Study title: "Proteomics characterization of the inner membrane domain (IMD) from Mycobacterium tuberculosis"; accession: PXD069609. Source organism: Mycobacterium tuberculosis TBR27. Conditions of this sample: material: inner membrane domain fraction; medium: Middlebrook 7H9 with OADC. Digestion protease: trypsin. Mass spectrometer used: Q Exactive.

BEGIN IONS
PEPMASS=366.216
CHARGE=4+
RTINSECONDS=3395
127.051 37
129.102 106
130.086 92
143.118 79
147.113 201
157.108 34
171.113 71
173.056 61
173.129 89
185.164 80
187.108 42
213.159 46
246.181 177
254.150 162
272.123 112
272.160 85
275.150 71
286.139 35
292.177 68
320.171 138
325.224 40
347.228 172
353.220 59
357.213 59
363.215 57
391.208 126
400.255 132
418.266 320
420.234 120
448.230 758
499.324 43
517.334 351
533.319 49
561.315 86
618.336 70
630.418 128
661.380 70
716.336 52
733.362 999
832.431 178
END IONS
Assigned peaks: 147.113 is y1 | 246.181 is y2 | 347.228 is y3 | 418.266 is y4 | 517.334 is y5 | 630.418 is y6 | 320.171 is b2 | 391.208 is b3 | 448.230 is b4 | 561.315 is b5 | 618.336 is b6 | 733.362 is b7 | 832.431 is b8 | 129.102 is y1-H2O | 130.086 is y1-NH3 | 400.255 is y4-H2O | 499.324 is y5-H2O | 716.336 is b7-NH3 | 292.177 is a2 | 363.215 is a3 | 420.234 is a4 | 533.319 is a5 | 143.118 is GI-CO internal | 171.113 is GI internal | 173.056 is GD internal | 185.164 is VI-CO internal | 213.159 is VI internal | 254.150 is VAT-H2O internal | 272.123 is GDV internal | 272.160 is VAT internal | 286.139 is IGD internal
Putative peptide: RYAGIGDVIVATVK (very strong)
Modifications: none
Molecular formula: C66H112N18O19
Explained intensity: 91%
Bond coverage: 12 of 13
Source protein: Large ribosomal subunit protein uL14 (rplN, P9WHD9)
Location: 31-44
Species: Mycobacterium tuberculosis
Measured neutral mass: 1460.835 Da
Residues the ladder does not order: R1-Y2